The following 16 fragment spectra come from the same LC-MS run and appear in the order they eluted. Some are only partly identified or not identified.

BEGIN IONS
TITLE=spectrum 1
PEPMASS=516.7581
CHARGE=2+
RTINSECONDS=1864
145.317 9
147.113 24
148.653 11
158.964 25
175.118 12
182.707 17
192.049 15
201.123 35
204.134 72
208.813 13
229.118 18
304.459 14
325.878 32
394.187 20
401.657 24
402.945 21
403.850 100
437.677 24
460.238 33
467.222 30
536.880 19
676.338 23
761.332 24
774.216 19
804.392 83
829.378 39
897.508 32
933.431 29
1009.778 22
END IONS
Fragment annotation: y1 +K at 147.113, y2 +G at 204.134, y6 at 676.338, y7 +Q at 804.392, y8 +E at 933.431, y8^2 at 467.222, b2 +VE at 229.118, b7 at 829.378, y7-NH3^2 at 394.187, a2 at 201.123
Rank 1: VEQHVVDGK plus a sodium ion in place of a proton (+21.982 Da), site not determined (probable, 90%)

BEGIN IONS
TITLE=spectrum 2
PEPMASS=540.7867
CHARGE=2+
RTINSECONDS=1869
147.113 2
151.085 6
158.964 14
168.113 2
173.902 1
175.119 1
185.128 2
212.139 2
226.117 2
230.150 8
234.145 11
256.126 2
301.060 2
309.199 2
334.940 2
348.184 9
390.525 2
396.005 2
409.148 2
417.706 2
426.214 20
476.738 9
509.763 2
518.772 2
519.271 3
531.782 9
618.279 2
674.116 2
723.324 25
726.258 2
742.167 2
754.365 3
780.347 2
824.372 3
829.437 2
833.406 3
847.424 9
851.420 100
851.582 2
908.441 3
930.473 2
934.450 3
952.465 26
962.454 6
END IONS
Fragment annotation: y1 +K at 147.113, y2 +S at 234.145, y6 at 754.365, y7 +P at 851.420, y7^2 at 426.214, y8 +T at 952.465, y8^2 at 476.738, b2 +KT at 230.150, b7 at 847.424, b8 +S at 934.450, y7-H2O at 833.406, y7-NH3^2 at 417.706, b2-H2O at 212.139, p-H2O^2 at 531.782, PQ internal at 226.117, PQQLE[Cation:Na] internal at 618.279
Rank 1: KTPQQLESK plus a sodium ion in place of a proton (+21.982 Da), site not determined (probable, 90%)

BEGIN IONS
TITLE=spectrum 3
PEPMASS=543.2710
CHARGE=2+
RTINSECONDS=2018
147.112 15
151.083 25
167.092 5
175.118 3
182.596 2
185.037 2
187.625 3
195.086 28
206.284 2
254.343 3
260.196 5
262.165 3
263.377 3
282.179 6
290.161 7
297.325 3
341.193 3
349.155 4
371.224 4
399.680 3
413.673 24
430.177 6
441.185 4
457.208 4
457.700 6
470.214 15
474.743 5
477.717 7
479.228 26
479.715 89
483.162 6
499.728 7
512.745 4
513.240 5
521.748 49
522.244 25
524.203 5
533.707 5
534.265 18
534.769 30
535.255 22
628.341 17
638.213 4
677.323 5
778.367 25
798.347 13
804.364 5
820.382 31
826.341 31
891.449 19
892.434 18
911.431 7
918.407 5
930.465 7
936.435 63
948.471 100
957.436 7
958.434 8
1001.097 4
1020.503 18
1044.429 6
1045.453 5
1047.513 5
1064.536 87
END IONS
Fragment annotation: y1 +K at 147.112, y2 +L at 260.196, y5 +HE[Cation:Na]E at 677.323, y6 +T at 778.367, y7 +L at 891.449, y8 +G at 948.471, y8^2 at 474.743, b2 +HG at 195.086, b6^2 at 349.155, b7 +E at 826.341, b7^2 at 413.673, b8^2 +L at 470.214, y3-H2O at 371.224, y8-H2O at 930.465, b3-H2O at 290.161, a2 at 167.092, a7 at 798.347, p-H2O^2 at 534.265
Rank 1: HGLTHEELK and a sodium ion in place of a proton (+21.982 Da), position not fixed by the fragments (probable, 90%)

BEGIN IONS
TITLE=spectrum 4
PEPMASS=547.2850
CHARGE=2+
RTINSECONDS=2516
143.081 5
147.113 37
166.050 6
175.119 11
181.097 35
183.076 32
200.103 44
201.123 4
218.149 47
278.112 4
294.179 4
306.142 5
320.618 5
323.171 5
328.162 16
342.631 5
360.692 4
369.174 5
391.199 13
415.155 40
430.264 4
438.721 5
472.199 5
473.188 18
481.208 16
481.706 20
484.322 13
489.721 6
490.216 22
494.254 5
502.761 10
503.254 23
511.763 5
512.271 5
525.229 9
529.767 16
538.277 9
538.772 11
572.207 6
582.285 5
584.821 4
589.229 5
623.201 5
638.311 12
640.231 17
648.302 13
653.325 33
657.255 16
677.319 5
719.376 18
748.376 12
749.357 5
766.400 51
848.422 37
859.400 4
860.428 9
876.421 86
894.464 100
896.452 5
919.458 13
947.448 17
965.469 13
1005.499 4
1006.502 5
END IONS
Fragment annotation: y1 +K at 147.113, y2 +A at 218.149, y3 +E[Cation:Na] at 369.174, y5 +NV at 582.285, y6 +A at 653.325, y7 +L at 766.400, y8 +Q at 894.464, y9^2 +Q at 511.763, b2 +AQ at 200.103, b3 +Q at 328.162, b8 at 876.421, b9 +A at 947.448, y2-NH3 at 201.123, y9-NH3 at 1005.499, y9-H2O^2 at 502.761, y9-NH3^2 at 503.254, b2-NH3 at 183.076, a8 at 848.422, a9 at 919.458, p-H2O^2 at 538.277, p-NH3^2 at 538.772, y9-NH3 13C at 1006.502
Rank 1: AQQLANVEAK plus a sodium ion in place of a proton (+21.982 Da), site not determined (probable, 90%)

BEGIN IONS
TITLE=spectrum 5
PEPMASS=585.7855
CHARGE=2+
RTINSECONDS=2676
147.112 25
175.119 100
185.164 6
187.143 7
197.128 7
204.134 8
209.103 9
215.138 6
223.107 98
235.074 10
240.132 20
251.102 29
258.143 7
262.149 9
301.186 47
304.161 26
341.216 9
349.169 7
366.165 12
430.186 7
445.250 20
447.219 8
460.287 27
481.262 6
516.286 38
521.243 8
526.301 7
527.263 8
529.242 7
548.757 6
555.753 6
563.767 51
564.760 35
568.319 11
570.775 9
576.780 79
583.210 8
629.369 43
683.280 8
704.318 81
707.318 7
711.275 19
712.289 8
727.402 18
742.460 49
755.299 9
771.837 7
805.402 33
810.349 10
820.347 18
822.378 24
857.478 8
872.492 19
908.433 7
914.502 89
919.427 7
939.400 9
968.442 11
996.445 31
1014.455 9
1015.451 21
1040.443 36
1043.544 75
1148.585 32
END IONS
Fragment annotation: y1 +R at 175.119, y2 +S at 262.149, y4 +VV at 460.287, y7 +SEE at 805.402, y9^2 +TE[Cation:Na] at 529.242, b2 +IT at 215.138, b3 +E[Cation:Na] at 366.165, b6 +SEE at 711.275, b7 +V at 810.349, b9 +VS at 996.445, y8-NH3 at 939.400, y9-NH3 at 1040.443, b2-H2O at 197.128, a2 at 187.143, a6 at 683.280, p-H2O^2 at 576.780
Rank 1: ITESEEVVSR with a sodium ion in place of a proton (+21.982 Da) (unlocalised) (probable, 90%)

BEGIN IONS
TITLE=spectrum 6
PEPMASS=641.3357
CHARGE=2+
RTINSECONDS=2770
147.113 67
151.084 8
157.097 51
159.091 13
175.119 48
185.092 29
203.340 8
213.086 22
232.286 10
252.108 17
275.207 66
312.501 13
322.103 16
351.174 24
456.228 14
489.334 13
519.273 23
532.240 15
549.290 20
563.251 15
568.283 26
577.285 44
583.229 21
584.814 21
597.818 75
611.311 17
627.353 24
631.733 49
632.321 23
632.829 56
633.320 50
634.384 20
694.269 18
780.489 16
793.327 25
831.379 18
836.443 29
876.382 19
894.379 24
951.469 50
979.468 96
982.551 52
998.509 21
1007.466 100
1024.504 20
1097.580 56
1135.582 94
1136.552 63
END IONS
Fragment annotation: y1 +K at 147.113, y2 +K at 275.207, y4 +TL at 489.334, y10 at 1097.580, y10^2 at 549.290, y11^2 +P at 597.818, b2 +SP at 185.092, b3 +D[Cation:Na] at 322.103, b7 at 694.269, b8 +V at 793.327, b9 +T at 894.379, b10 +L at 1007.466, b11^2 +K at 568.283, b9-H2O at 876.382, a2 at 157.097, a10 at 979.468, p-H2O^2 at 632.321, p-NH3^2 at 632.829
Rank 1: SPDSDVAVTLKK with a sodium ion in place of a proton (+21.982 Da); the site is not settled (probable, 90%)

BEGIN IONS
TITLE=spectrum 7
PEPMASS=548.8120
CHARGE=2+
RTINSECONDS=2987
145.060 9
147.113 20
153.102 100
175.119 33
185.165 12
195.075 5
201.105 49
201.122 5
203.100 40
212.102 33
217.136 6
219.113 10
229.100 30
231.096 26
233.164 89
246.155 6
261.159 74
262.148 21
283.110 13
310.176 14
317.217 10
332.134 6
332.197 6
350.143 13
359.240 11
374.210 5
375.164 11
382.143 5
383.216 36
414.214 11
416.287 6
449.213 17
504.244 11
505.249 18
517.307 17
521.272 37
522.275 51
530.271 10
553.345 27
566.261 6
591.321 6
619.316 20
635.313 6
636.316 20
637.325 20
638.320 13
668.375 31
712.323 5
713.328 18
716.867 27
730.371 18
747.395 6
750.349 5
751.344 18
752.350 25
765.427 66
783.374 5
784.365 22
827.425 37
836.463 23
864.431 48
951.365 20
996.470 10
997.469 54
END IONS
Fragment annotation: y1 +K at 147.113, y3 +VA at 317.217, y4 +V at 416.287, y5 +H at 553.345, y6 +N[Deamidated] at 668.375, y7 +P at 765.427, y7^2 at 383.216, y8 +A at 836.463, b2 +IF at 261.159, b3 +A at 332.197, y2-NH3 at 201.122, a2 at 233.164, PN[Deamidated]H internal at 350.143, PN[Deamidated]HV internal at 449.213, PN[Deamidated]HVVA internal at 619.316
Rank 1: IFAPN[Deamidated]HVVAK (confident, 99%)
Modified residues: deamidation on N5
Calculated monoisotopic mass: 1095.6077 Da
Mass error: +1.6 ppm
Cleavages seen: 7 of 9

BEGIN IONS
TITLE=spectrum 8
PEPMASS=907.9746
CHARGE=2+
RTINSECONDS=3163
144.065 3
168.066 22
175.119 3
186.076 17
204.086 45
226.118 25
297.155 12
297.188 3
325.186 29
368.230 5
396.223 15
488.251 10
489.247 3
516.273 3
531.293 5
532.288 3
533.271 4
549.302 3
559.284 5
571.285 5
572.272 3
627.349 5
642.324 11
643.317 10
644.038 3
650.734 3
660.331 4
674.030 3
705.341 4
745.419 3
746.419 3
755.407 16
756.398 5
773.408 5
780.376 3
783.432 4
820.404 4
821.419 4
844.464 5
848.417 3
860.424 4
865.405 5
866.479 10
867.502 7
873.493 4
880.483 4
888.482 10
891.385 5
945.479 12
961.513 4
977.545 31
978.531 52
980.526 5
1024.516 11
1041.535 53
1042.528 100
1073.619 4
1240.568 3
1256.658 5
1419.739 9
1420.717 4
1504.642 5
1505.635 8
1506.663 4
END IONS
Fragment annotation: y7 at 848.417, y8 +P at 945.479, y9 +P at 1042.528, y11 +TI at 1256.658, y12 +Y at 1419.739, b3 +APQ at 297.155, b4 +V at 396.223, b5 +Y at 559.284, b6 +T at 660.331, b7 +I at 773.408, y9-H2O at 1024.516, b6-H2O at 642.324, b6-NH3 at 643.317, b7-H2O at 755.407, b7-NH3 at 756.398, a4 at 368.230, a5 at 531.293, a7 at 745.419, PQV internal at 325.186, PQVY internal at 488.251, PPPKE internal at 549.302
Rank 1: APQVYTIPPPKEQ[Deamidated]M[Oxidation]AK (likely, 75%)

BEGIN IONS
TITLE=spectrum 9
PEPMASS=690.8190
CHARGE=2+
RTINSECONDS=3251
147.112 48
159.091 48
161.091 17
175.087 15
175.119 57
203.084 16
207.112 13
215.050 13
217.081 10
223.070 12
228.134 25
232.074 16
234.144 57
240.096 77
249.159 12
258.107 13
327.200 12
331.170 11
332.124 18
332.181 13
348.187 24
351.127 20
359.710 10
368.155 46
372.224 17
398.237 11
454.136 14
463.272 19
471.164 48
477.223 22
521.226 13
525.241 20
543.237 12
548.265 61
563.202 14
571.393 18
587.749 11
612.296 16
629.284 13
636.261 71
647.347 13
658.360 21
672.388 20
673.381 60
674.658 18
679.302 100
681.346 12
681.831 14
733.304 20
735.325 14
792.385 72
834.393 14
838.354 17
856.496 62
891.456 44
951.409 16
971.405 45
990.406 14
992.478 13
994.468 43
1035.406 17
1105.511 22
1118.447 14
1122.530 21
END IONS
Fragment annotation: y1 +K at 147.112, y2 +S at 234.144, y3 +N at 348.187, y4 +E at 477.223, y5 +A at 548.265, y6 +M at 679.302, y7 +I at 792.385, y8 +V at 891.456, y9 +C at 994.468, y10 +Q at 1122.530, b2 +EQ at 258.107, y10-NH3 at 1105.511, b2-H2O at 240.096, b3-H2O at 368.155, b4-H2O at 471.164, CV internal at 203.084, QC internal at 232.074, MAE internal at 332.124
Rank 1: EQQCVIMAENSK with an M+1 precursor (confident, 99%)
Modified residues: none
Calculated monoisotopic mass: 1378.6221 Da
Cleavages seen: 10 of 11

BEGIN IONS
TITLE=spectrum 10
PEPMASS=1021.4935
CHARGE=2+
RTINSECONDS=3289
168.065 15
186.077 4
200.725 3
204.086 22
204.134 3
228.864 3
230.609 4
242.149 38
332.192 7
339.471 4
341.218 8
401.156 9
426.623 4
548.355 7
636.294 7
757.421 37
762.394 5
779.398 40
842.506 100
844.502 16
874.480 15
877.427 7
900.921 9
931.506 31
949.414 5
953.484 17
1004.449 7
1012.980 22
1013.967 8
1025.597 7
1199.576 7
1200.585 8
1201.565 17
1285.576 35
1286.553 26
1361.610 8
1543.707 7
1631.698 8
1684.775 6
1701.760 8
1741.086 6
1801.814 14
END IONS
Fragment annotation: y2 +GK at 204.134, y3 +Q at 332.192, y7 at 757.421, y13 at 1543.707, y15 +AS at 1701.760, y16^2 +V at 900.921, b2 +LQ at 242.149, b3 +V at 341.218, b6 +ASD[Cation:Na] at 636.294, b11 at 1285.576, p-NH3^2 at 1012.980
Rank 1: LQVASDENYKDPTNLQGK + a sodium ion in place of a proton (+21.982 Da) (site open) (possible, 40%)

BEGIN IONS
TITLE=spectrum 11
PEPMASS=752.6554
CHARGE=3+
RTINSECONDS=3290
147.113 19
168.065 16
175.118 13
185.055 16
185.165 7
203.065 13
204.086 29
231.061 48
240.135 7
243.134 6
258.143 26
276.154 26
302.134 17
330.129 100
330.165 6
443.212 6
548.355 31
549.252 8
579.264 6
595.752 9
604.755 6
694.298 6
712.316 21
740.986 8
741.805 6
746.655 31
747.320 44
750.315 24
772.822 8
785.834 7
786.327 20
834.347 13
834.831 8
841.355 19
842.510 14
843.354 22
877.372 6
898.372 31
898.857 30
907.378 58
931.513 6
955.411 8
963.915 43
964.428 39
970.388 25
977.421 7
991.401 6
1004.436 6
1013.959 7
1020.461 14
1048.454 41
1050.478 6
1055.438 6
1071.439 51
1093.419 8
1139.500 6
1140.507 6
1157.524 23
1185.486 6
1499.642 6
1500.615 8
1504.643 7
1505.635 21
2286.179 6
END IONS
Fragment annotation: none
Rank 1: no peptide assigned

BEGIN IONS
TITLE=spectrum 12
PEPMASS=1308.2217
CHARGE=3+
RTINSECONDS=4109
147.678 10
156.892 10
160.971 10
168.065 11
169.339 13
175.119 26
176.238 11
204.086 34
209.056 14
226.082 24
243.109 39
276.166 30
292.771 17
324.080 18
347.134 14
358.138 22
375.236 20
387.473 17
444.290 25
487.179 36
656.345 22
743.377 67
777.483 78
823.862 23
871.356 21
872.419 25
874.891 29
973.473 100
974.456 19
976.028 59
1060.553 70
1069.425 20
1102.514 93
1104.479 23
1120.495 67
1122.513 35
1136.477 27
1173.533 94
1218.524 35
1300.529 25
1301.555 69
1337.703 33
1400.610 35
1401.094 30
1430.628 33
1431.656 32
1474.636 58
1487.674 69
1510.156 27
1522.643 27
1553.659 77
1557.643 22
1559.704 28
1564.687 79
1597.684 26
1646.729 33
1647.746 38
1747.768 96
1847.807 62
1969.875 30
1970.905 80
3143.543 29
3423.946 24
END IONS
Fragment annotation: y1 +R at 175.119, y2 +T at 276.166, y3 +V at 375.236, y6 +GSH at 656.345, y7 +S at 743.377, y8 +E at 872.419, y9 +T at 973.473, y10 +E at 1102.514, y11 +A at 1173.533, y13 +EQ at 1430.628, y14 +E at 1559.704, y15 +S at 1646.729, y15^2 at 823.862, y16 +T at 1747.768, y22^2 at 1218.524, y25^2 +SYD at 1401.094, y26^2 +F at 1474.636, y27^2 +A at 1510.156, y28^2 +S at 1553.659, b2 +NQ at 243.109, b3 +D at 358.138, b4 +E at 487.179, b2-NH3 at 226.082, y15 13C at 1647.746
Rank 1: NQDENQSSAFSYDETETQ[Deamidated]VTSEEQAETESGSHVTR with an M+1 precursor (probable, 85%)
Modified residues: deamidation on Q18
Calculated monoisotopic mass: 3920.6216 Da
Cleavages seen: 21 of 34

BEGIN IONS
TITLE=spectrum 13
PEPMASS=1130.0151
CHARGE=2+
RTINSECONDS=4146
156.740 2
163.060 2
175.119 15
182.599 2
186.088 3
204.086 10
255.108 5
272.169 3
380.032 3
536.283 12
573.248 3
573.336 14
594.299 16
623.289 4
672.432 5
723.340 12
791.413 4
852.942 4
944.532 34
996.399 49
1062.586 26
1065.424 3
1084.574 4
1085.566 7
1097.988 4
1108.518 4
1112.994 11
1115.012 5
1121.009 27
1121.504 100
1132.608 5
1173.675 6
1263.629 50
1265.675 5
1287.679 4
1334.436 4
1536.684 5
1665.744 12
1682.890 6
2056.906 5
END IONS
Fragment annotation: none
Rank 1: unknown

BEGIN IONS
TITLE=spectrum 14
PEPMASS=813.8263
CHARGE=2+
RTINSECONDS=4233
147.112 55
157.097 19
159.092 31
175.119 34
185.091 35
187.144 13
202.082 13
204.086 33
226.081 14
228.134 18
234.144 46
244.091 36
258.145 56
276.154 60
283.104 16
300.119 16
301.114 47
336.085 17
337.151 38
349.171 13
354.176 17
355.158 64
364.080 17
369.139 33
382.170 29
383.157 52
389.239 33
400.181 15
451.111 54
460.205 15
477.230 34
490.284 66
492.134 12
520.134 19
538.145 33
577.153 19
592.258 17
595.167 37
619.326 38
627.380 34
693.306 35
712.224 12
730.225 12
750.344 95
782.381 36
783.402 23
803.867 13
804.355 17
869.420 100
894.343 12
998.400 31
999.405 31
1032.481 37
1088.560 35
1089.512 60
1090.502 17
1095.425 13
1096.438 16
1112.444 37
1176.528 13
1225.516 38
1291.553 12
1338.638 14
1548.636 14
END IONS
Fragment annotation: y1 +K at 147.112, y2 +E at 276.154, y3 +I at 389.239, y4 +T at 490.284, y5 +E at 619.326, y6 +Y at 782.381, y7 +S at 869.420, y8 +Y at 1032.481, y9 +G at 1089.512, y10 +S at 1176.528, y11 +D at 1291.553, b2 +SP at 185.091, b3 +C[Trioxidation] at 336.085, b4 +D at 451.111, b5 +S at 538.145, b6 +G at 595.167, y2-H2O at 258.145, b5-H2O at 520.134, b6-H2O at 577.153, a2 at 157.097, PC[Trioxidation]D internal at 364.080
Rank 1: SPC[Trioxidation]DSGYSYETIEK (probable, 90%)
Modified residues: trioxidation on C3
Calculated monoisotopic mass: 1625.6403 Da
Mass error: -1.4 ppm
Cleavages seen: 12 of 13

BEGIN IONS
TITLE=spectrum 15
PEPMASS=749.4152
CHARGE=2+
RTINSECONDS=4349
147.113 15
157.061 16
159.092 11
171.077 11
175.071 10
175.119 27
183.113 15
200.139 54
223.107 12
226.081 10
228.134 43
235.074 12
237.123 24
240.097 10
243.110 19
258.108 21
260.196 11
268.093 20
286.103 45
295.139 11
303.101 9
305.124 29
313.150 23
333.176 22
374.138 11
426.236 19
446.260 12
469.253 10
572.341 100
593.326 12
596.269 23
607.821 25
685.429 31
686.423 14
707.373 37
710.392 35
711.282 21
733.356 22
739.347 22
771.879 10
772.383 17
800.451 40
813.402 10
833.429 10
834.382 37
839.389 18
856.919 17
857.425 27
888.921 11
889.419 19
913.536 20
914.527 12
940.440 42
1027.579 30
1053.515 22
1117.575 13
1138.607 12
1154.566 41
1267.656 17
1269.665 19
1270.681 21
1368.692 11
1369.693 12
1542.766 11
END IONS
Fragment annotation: y1 +K at 147.113, y2 +I at 260.196, y5 +PSQ at 572.341, y6 +L at 685.429, y7 +D at 800.451, y8 +L at 913.536, y9 +N at 1027.579, y11 +NQ at 1269.665, b2 +NL at 228.134, y10-NH3 at 1138.607, a2 at 200.139, PSQ-H2O internal at 295.139, PSQ internal at 313.150, LPSQ internal at 426.236
Rank 1: NLNQNLDLPSQIK with an M+1 precursor (probable, 85%)
Modified residues: none
Calculated monoisotopic mass: 1495.7995 Da
Cleavages seen: 8 of 12

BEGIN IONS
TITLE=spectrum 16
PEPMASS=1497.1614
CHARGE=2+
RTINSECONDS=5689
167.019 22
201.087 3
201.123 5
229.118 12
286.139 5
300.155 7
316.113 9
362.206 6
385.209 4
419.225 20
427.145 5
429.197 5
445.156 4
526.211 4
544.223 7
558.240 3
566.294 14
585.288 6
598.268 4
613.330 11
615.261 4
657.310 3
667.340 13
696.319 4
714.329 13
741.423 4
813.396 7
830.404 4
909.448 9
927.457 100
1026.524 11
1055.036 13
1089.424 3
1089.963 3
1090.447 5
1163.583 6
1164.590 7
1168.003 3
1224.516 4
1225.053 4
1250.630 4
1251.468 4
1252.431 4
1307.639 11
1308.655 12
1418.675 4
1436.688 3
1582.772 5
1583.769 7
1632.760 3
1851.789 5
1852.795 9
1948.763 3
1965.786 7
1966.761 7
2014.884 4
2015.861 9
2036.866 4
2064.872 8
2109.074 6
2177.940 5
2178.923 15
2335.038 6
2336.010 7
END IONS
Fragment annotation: y4 at 362.206, y5 +G at 419.225, y6 +F at 566.294, y7 +T at 667.340, y8 +Y at 830.404, y9 +P at 927.457, y14 at 1632.760, b2 +VE at 229.118, b3 +A at 300.155, b4 +E at 429.197, b5 +D at 544.223, b17 at 2064.872, y9-H2O at 909.448, b5-H2O at 526.211, a2 at 201.123, a17 at 2036.866, EA internal at 201.087, AED internal at 316.113, EAED internal at 445.156
Rank 1: VEAEDVGVYYCMQQ[Deamidated]REYPYTFGGGTK with an M+2 precursor (possible, 45%); or VEAEDVGVYYCMQ[Deamidated]QREYPYTFGGGTK with an M+2 precursor (possible, 45%)

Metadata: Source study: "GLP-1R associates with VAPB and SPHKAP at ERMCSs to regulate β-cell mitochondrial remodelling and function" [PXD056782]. The sample originates from Rattus norvegicus. Conditions of this sample: material: beta cell line (insulinoma cells); extract: anti-FLAG co-immunoprecipitate, on-bead tryptic digest. Digestion enzyme: trypsin. How were the spectra acquired? On Q Exactive, using HCD.